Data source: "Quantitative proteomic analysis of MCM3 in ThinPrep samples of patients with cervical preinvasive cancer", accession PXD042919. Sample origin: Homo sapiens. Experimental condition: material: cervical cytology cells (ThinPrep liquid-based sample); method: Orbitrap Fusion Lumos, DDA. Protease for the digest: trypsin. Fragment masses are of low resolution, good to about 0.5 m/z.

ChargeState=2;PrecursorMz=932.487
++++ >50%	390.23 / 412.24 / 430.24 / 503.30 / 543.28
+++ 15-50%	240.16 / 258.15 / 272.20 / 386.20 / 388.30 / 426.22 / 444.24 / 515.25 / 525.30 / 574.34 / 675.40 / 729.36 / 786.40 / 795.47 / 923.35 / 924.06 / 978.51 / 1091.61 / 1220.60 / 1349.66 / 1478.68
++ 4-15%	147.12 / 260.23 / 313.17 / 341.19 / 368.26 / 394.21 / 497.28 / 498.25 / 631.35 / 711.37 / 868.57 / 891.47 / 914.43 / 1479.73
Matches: {"EKQEEELSFLQDKLK": "almost certain"}
Modified residues: none
Molecular formula: C82H134N20O29
Calculated monoisotopic mass: 1862.9626 Da
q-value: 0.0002
Organism: Homo sapiens
Residues whose order the peaks leave open: E1-K2, F9-L10
Annotation:
y(1): 147.12
b(2)-H2O: 240.16
b(2): 258.15
y(2): 260.23
b(3)-H2O: 368.26
b(3): 386.20
y(3): 388.30
b(4)-H2O: 497.28
b(4)-NH3: 498.25
y(4): 503.30
b(4): 515.25
y(5): 631.35
y(11)^2+: 675.40
y(7): 891.47
p-H2O^2+: 923.35
y(8): 978.51
y(9): 1091.61
y(10): 1220.60
y(11): 1349.66
y(12): 1478.68
y(12) isotope: 1479.73